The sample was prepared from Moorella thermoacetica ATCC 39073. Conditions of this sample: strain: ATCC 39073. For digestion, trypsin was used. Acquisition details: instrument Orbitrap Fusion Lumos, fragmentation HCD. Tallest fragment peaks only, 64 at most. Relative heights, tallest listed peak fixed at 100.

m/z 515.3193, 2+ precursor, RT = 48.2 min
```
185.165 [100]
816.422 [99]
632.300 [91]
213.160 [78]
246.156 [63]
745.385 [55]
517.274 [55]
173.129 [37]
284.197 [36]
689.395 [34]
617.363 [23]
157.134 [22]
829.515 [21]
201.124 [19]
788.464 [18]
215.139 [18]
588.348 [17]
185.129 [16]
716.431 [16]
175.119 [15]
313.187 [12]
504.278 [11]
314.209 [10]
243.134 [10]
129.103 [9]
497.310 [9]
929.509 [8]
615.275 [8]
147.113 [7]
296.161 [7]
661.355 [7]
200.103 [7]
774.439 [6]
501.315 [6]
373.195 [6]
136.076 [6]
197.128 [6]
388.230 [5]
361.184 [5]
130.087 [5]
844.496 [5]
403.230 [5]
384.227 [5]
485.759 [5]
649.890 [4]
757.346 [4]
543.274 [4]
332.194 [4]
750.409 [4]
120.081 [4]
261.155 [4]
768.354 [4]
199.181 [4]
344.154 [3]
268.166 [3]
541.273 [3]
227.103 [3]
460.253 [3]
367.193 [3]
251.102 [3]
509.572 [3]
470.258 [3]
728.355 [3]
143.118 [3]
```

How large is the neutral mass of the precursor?
Evaluating 2 × (m/z − 1.00728) gives 1028.624 Da.

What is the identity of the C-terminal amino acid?
Lysine [K].

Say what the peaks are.
y1-H2O: 129.10
y1-NH3: 130.09
y1: 147.11
a2: 173.13
b2: 201.12
y2: 261.16
b3: 314.21
y3: 332.19
y4: 403.23
y5: 504.28
y6: 617.36
y7: 716.43
y8: 829.52

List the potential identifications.
1) SILVLTAANK (very strong, 99%)
Probable co-eluting peptide: VLALDGVDAR (2+), giving y1 175.12, b2 213.16, y2 246.16, b3 284.20, y3 361.18, y4 460.25, y5 517.27, y6 632.30, y7 745.39, y8 816.42, y9 929.51